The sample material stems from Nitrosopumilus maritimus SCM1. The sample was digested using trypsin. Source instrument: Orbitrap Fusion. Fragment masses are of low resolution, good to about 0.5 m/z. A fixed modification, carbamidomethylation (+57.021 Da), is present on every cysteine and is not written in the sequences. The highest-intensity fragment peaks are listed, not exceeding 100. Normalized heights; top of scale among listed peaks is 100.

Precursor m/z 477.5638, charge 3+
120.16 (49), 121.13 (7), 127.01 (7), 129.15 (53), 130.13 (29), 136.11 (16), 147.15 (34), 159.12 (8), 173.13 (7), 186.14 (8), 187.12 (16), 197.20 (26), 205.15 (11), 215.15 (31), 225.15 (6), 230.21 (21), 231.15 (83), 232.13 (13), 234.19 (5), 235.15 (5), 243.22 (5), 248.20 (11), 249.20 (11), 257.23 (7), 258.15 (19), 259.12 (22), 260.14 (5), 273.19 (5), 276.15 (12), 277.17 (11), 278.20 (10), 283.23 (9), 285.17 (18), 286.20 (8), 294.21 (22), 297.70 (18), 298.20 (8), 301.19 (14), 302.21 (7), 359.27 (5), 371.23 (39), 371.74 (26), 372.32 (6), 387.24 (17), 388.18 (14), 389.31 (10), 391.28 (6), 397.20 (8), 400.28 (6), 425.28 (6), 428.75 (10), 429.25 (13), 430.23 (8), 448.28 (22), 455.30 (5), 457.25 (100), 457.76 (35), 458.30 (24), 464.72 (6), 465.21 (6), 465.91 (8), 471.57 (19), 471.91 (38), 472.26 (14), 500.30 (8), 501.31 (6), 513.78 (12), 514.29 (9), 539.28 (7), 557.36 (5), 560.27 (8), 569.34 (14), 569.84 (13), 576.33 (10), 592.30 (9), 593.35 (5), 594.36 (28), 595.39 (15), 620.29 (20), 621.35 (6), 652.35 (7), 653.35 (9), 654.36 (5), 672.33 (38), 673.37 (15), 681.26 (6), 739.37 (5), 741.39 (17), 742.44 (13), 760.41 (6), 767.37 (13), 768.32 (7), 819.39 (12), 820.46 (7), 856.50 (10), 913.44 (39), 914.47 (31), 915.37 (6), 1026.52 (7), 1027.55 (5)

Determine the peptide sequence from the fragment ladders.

Neutral precursor mass: 1429.670 Da, from m/z 477.5638 at charge 3+.

y series | from C-terminus | start H2O + H+ (19.018):
y1 147.15: +128.13 = K/Q
y2 294.21: +147.06 = F
y3 457.25: +163.04 = Y
y4 594.36: +137.11 = H
y5 741.39: +147.03 = F
y6 856.50: +115.11 = D
y7 913.44: +56.94 = G
y8 1026.52: +113.08 = L/I
End of the y ladder to MH+: 404.16 = residues not identified by this step

Putting the steps together: {404.16}LGDFHYF(K/Q). This is not a full sequence. L stands for leucine or isoleucine, which have the same mass.

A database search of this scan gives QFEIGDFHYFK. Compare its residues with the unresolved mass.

QFE weighs 404.170, for the gap of 404.16.
Its calculated mass is 1429.667 Da, and the precursor gives 1429.670.

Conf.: near certain
Peaks accounted for:
- 457.25: y3
- 129.15: y1-H2O
- 120.16: F immonium
- 371.23: y5++
- 913.44: y7
- 471.91: prec-H2O+++
- 672.33: b6-H2O
- 147.15: y1
- 594.36: y4
- 259.12: b2-NH3
- 294.21: y2
- 258.15: b2-H2O
- 297.70: y4++
- 387.24: b3-H2O
- 741.39: y5
- 136.11: Y immonium
- 673.37: b6-H2O M+1
- 569.34: b9++ or y9-H2O++
- 276.15: b2
- 819.39: b7-H2O
- 513.78: y8++
- 248.20: a2
- 428.75: y6++
- 856.50: y6
- 576.33: y4-H2O
- 560.27: b9-H2O++
- 500.30: b4-H2O
- 1026.52: y8
- 820.46: b7-H2O M+1
- 1027.55: y8 M+1